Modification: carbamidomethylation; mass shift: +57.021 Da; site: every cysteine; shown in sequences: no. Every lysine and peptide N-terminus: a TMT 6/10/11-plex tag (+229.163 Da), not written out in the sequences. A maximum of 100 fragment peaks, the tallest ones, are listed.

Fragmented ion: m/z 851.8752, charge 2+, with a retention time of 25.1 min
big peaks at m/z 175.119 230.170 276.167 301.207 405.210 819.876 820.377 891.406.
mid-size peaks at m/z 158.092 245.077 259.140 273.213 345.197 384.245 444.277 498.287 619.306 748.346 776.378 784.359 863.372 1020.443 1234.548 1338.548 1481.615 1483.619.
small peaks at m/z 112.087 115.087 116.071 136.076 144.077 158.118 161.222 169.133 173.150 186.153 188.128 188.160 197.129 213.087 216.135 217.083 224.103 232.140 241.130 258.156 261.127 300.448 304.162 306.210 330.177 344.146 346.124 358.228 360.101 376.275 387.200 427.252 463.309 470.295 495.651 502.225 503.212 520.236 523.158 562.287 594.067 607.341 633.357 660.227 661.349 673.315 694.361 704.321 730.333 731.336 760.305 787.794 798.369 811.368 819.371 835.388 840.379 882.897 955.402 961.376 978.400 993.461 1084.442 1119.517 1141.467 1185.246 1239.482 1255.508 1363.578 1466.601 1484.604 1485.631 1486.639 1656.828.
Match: AM[Oxidation]NYDDEVDETR (confident, 99%)
PTMs: oxidation on M2
Precursor mass error: +0.2 ppm
Explained intensity: 78%
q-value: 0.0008
Taxon: Mus musculus
Measured neutral mass: 1701.736 Da
Residues whose order the peaks leave open: none
Peak assignments: y1 +R at 175.119, y2 +T at 276.167, y3 +E at 405.210, y4 +D at 520.236, y5 +V at 619.306, y6 +E at 748.346, y7 +D at 863.372, y8 +D at 978.400, y9 +Y at 1141.467, y10 +N at 1255.508, b1 +A at 301.207, b3 +M[Oxidation]N at 562.287, b5 +YD at 840.379, b6 +D at 955.402, b7 +E at 1084.442, y1-NH3 at 158.092, y2-H2O at 258.156, y2-NH3 at 259.140, y3-H2O at 387.200, y4-H2O at 502.225, y4-NH3 at 503.212, y6-H2O at 730.333, y8-NH3 at 961.376, y11-CH4SO at 1338.548, b2-CH4SO at 384.245, b3-CH4SO at 498.287, b4-CH4SO at 661.349, b5-CH4SO at 776.378, b6-CH4SO at 891.406, b7-CH4SO at 1020.443, b8-CH4SO at 1119.517, b9-CH4SO at 1234.548, b10-CH4SO at 1363.578, a1 at 273.213, p-CH4SO^2+ at 819.876, internal DE-CO at 217.083, internal DE at 245.077, internal DEV at 344.146, internal DET at 346.124, internal DDE at 360.101, imm R-NH3 at 112.087, imm Y at 136.076, intact tag at 230.170, p-CH4SO^2+ isotope at 820.377

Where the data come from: This one is from Mus musculus. Recorded for this sample: strain: C57BL/6 background; material: tibialis anterior muscle; health: mixed: healthy and Duchenne muscular dystrophy models; time: 80 weeks of age; multiplexed genotypes: wild type, mdx, mdx52 (3 mice each); fraction: IEF fraction 13. Digestion was done with trypsin. MS instrument: Q Exactive | fragmentation: HCD.